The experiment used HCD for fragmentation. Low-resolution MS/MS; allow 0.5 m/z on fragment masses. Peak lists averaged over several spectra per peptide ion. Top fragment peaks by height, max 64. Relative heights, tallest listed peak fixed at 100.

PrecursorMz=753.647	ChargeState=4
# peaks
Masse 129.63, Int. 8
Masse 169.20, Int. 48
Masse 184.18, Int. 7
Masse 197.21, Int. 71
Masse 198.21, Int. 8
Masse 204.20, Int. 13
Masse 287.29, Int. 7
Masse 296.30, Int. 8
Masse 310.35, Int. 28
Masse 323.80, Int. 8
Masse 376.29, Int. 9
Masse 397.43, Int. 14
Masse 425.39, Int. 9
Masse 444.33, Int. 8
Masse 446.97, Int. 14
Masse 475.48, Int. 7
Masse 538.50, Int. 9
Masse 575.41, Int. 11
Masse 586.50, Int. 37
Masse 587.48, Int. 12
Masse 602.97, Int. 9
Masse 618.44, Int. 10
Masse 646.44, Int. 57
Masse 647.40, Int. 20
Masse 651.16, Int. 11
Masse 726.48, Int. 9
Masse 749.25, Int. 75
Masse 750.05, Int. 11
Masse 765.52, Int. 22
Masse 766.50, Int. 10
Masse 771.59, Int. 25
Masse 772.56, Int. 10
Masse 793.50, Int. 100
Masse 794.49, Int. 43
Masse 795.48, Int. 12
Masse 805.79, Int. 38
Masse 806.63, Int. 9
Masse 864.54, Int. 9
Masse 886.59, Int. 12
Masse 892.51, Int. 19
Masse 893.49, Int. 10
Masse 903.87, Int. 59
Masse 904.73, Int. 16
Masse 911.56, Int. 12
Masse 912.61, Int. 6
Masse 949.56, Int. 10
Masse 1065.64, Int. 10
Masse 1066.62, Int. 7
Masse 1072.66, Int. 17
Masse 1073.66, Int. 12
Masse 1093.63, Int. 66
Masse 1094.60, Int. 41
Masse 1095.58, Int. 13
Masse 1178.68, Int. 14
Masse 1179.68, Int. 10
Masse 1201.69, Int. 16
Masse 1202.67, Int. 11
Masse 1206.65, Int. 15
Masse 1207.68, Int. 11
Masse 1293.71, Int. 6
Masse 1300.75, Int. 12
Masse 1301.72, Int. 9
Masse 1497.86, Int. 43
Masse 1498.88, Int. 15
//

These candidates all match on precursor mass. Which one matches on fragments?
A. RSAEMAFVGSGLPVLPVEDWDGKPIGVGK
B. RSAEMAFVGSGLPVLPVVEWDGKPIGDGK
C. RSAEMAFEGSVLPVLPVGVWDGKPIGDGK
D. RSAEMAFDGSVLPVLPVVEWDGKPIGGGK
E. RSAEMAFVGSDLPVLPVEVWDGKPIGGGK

B, that is, RSAEMAFVGSGLPVLPVVEWDGKPIGDGK. Matching b and y ions: 21 for A, 27 for B, 17 for C, 8 for D and 12 for E.

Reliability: 99%
Marked peaks:
204.20 → y2
287.29 → a3
323.80 → b6 2+
376.29 → y4
397.43 → b7 2+
444.33 → b4
446.97 → b8 2+
475.48 → b9 2+
575.41 → b5
586.50 → y6
587.48 → y6 M+1
602.97 → y17 3+
618.44 → a6
646.44 → b6
647.40 → b6 M+1
651.16 → y12 2+
765.52 → a7
771.59 → y8
772.56 → y8 M+1
793.50 → b7
794.49 → b7 M+1
805.79 → y15 2+
864.54 → a8
886.59 → y9
892.51 → b8
893.49 → b8 M+1
903.87 → y17 2+
949.56 → b9
1065.64 → a11
1072.66 → y10
1073.66 → y10 M+1
1093.63 → b11
1094.60 → b11 M+1
1178.68 → a12
1201.69 → y11
1202.67 → y11 M+1
1206.65 → b12
1207.68 → b12 M+1
1300.75 → y12
1301.72 → y12 M+1
1497.86 → b15-H2O
1498.88 → b15-H2O M+1